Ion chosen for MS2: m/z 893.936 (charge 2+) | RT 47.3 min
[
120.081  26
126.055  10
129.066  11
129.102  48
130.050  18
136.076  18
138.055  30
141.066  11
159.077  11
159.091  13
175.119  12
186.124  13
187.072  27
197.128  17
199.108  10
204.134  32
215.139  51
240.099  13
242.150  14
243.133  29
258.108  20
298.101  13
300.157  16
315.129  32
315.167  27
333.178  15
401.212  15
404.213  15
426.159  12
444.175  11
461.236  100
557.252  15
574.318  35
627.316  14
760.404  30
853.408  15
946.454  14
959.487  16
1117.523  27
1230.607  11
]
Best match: IEGEQLGNGEWIGAEGK 99%
Molecular formula: C77H119N21O28
Share of listed intensity explained: 73%
Cleavages seen: 11 of 16
From protein: Griffithsin (ALT_9047, A0AAN4PT51)
Measured neutral mass: 1785.857 Da
Peak assignments: 129.07 (internal GA) | 129.10 (y1-H2O) | 159.08 (internal EG-CO) | 159.09 (immonium W) | 186.12 (y2-H2O) | 187.07 (internal EG) | 204.13 (y2) | 215.14 (a2) | 240.10 (internal EQ-H2O) | 242.15 (internal QL) | 243.13 (b2) | 258.11 (internal EQ) | 300.16 (b3) | 315.13 (internal GEQ) | 315.17 (y3-H2O) | 333.18 (y3) | 404.21 (y4) | 444.18 (internal EGEQ) | 461.24 (y5) | 557.25 (b5) | 574.32 (y6) | 760.40 (y7) | 946.45 (y9) | 1117.52 (y11) | 1230.61 (y12)

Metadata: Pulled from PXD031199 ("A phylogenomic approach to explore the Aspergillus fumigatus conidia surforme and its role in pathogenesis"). Sample conditions: material: conidial surface peptides (trypsin shaving); medium: potato dextrose agar. Protease for the digest: trypsin. Note that the instrument was Q Exactive HF.